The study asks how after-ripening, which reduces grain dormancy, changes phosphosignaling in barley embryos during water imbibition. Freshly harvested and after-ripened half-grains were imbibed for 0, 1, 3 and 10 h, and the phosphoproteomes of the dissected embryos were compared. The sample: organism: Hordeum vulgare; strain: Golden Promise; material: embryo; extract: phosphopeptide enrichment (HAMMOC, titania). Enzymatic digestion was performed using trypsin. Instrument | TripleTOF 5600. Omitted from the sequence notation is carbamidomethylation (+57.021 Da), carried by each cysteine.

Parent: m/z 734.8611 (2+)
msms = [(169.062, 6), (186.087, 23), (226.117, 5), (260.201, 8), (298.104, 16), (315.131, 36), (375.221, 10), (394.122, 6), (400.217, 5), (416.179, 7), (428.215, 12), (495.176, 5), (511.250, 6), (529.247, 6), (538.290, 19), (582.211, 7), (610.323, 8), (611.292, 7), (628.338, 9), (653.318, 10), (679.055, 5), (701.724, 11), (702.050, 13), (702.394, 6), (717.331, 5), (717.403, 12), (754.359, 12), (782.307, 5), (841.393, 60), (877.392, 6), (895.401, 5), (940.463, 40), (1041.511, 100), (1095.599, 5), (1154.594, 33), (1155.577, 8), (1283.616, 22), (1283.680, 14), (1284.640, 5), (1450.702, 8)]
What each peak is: [(260.20, "y2"), (375.22, "y3"), (538.29, "y4"), (653.32, "y5"), (754.36, "y6"), (841.39, "y7"), (940.46, "y8"), (1041.51, "y9"), (1154.59, "y10"), (1283.62, "y11"), (186.09, "b2"), (315.13, "b3"), (428.22, "b4"), (628.34, "b6"), (169.06, "b2-NH3"), (298.10, "b3-NH3"), (511.25, "b5-H2O"), (610.32, "b6-H2O"), (611.29, "b6-NH3"), (400.22, "a4"), (394.12, "internal DYD"), (495.18, "internal TDYD")]
Top candidate: GQEITVSTDYDIK
P(correct): 99%
Mods: none; Chemical formula: C63H101N15O25; Intensity explained: 77%; Precursor neutral mass: 1467.708 Da